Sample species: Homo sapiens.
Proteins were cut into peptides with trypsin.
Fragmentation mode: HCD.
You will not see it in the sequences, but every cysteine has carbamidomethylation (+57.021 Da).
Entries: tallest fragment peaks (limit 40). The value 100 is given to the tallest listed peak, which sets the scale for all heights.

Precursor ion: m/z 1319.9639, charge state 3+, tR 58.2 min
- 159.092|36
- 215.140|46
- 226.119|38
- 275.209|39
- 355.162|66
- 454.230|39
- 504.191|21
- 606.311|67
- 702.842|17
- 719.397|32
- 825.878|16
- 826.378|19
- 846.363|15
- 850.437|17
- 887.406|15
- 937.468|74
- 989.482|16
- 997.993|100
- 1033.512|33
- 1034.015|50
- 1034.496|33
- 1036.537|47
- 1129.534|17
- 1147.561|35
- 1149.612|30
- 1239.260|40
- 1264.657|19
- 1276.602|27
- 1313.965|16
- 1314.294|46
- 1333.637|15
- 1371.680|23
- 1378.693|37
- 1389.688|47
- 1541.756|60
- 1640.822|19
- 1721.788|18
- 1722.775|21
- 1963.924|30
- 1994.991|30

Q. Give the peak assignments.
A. 159.09 W immonium, 215.14 a(2)+, 226.12 int(PQ), 275.21 y(2)+, 355.16 int(PQE), 454.23 int(PQEV), 504.19 int(WAMD), 606.31 y(5)+, 719.40 y(6)+, 850.44 y(7)+, 937.47 y(8)+, 989.48 y(17)-NH3++, 997.99 y(17)++, 1033.51 y(18)++, 1034.02 y(18)++ 13C, 1036.54 y(9)+, 1129.53 b(9)+, 1149.61 y(10)+, 1239.26 y(31)+++, 1264.66 y(11)+, 1276.60 b(10)+, 1313.97 prec-H2O+++, 1314.29 prec-NH3+++, 1371.68 b(11)-H2O+, 1378.69 y(12)+, 1389.69 b(11)+, 1541.76 y(13)+, 1640.82 y(14)+, 1963.92 b(16)+, 1994.99 y(17)+

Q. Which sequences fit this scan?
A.
1. EIPFYNHLDFIWAMDAPQEVYNDIVSMISEDKK (0.99)